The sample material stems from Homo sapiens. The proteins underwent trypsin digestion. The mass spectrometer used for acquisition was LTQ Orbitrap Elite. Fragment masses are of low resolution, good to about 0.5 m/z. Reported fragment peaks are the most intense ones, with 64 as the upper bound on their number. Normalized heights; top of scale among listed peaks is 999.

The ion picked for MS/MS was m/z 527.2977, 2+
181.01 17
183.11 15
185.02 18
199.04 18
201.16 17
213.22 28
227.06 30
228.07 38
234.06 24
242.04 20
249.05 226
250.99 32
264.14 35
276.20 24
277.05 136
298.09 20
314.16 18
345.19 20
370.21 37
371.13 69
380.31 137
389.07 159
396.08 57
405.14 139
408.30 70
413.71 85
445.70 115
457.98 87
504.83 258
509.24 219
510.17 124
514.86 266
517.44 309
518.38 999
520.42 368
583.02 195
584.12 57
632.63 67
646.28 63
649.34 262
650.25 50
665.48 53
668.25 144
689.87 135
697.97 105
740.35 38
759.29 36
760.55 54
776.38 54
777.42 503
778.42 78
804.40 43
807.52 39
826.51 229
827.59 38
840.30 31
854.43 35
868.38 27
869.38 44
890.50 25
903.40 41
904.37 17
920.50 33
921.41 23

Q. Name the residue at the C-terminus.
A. Lysine [K].

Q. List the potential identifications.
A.
  YLQLQQEK[+4.0251]	0.99

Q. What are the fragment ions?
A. 408.30 -> y3, 649.34 -> y5, 777.42 -> y6, 389.07 -> y6 2+, 890.50 -> y7, 445.70 -> y7 2+, 277.05 -> b2, 405.14 -> b3, 646.28 -> b5, 903.40 -> b7, 380.31 -> y6-H2O 2+, 249.05 -> a2, 518.38 -> p-H2O 2+, 650.25 -> y5 isotope, 778.42 -> y6 isotope, 904.37 -> b7 isotope

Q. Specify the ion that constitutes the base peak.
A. The m/z 518.38 peak is p-H2O 2+, meaning the whole peptide after loss of water.

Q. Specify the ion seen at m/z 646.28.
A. The m/z 646.28 peak is b5, meaning the first 5 residues (YLQLQ), charge 1+.